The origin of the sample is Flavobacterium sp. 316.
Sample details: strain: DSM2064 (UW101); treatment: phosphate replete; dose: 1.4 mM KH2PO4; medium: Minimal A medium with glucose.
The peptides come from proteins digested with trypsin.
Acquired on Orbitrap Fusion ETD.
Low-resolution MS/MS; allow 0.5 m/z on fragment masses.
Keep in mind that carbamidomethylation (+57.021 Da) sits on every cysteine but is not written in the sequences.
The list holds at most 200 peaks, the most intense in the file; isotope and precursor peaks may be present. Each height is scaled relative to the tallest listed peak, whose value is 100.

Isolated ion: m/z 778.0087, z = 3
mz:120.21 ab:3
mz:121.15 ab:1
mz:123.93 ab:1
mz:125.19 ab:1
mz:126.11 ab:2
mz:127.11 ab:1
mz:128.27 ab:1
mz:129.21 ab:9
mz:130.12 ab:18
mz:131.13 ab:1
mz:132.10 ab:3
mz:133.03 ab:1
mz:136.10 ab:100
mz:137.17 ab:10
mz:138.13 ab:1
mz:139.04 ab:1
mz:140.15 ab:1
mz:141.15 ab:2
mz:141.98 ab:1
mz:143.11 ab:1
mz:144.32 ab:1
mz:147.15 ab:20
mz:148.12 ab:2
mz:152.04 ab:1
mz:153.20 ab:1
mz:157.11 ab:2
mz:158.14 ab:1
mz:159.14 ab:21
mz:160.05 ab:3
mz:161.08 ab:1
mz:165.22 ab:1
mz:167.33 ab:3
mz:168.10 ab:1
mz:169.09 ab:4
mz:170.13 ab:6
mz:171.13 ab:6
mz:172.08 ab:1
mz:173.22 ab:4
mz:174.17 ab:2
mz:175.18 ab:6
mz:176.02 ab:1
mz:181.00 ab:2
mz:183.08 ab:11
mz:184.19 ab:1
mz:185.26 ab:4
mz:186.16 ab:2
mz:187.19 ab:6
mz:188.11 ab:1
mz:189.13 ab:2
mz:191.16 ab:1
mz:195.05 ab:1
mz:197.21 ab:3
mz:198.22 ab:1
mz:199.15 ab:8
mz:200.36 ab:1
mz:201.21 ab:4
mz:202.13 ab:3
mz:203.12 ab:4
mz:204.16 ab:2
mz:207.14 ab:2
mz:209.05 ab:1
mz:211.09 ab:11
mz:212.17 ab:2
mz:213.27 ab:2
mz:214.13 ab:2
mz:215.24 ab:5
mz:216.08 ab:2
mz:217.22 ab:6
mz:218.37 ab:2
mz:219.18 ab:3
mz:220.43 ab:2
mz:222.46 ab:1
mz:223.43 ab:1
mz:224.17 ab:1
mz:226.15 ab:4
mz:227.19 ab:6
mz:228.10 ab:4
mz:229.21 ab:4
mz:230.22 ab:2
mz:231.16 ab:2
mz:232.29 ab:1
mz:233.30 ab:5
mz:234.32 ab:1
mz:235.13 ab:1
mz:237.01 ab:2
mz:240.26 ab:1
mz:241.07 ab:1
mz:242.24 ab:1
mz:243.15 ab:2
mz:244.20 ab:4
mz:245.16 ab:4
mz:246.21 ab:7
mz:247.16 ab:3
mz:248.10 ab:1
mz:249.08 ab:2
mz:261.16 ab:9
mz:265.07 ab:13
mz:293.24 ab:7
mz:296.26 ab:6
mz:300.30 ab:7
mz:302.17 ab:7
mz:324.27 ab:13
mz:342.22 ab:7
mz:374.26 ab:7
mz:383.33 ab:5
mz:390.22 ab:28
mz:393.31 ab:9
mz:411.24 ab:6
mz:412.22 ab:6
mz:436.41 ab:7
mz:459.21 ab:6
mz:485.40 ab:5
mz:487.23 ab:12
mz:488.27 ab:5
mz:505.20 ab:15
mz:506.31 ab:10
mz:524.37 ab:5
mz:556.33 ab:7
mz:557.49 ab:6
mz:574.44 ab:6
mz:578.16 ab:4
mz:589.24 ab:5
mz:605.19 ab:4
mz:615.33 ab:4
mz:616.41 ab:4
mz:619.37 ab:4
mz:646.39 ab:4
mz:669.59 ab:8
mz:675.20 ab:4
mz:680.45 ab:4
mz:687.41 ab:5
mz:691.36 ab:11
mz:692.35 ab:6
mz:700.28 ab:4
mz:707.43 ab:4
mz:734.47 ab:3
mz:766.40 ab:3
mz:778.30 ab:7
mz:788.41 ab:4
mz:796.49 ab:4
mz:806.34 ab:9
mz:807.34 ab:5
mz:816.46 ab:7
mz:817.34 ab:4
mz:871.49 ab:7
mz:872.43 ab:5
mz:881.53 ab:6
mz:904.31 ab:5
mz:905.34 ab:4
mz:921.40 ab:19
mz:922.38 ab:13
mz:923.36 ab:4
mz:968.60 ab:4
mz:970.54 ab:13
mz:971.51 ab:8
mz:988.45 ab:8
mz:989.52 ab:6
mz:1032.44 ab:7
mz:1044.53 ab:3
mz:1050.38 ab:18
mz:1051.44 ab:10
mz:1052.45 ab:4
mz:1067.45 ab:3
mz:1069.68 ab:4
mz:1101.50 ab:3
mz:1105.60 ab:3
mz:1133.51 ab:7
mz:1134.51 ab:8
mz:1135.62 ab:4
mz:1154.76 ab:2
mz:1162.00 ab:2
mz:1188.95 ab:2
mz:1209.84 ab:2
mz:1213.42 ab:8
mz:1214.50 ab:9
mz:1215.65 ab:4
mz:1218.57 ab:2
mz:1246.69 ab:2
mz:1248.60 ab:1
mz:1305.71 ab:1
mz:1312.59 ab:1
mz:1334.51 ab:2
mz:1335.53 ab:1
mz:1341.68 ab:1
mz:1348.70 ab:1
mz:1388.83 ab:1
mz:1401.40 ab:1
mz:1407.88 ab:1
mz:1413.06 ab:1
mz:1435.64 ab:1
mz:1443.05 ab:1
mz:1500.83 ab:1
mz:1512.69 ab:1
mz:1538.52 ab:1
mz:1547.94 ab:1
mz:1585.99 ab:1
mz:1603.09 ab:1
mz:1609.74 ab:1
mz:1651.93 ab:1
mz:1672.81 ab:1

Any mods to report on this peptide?
Negative.

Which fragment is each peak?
[(147.15, "y(1)+ +K"), (390.22, "y(3)+ +GW"), (505.20, "y(4)+ +D"), (691.36, "y(5)+ +W"), (806.34, "y(6)+ +D"), (921.40, "y(7)+ +D"), (1050.38, "y(8)+ +E"), (1213.42, "y(9)+ +Y"), (261.16, "b(2)+ +YP"), (374.26, "b(3)+ +I"), (574.44, "b(5)+ +IS"), (687.41, "b(6)+ +I"), (816.46, "b(7)+ +E"), (988.45, "b(9)+ +DG"), (130.12, "y(1)-NH3+"), (904.31, "y(7)-NH3+"), (1032.44, "y(8)-H2O+"), (556.33, "b(5)-H2O+"), (970.54, "b(9)-H2O+"), (1101.50, "b(10)-H2O+"), (487.23, "b(4)+ or y(4)-H2O+"), (136.10, "Imm-Y"), (159.14, "Imm-W"), (692.35, "y(5)+ M+1"), (807.34, "y(6)+ M+1"), (817.34, "b(7)+ M+1"), (922.38, "y(7)+ M+1"), (971.51, "b(9)-H2O+ M+1"), (989.52, "b(9)+ M+1"), (1051.44, "y(8)+ M+1")]

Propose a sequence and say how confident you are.
1. YPIISIEDGMYEDDWDGWK	secure

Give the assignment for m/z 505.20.
m/z 505.20 is due to y(4)+, that is, the last 4 residues (DGWK), charge 1+.

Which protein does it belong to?
Enolase (eno, A0A1G5J9T9, Flavobacterium anhuiense), residues 283 to 301.

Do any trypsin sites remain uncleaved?
There are none.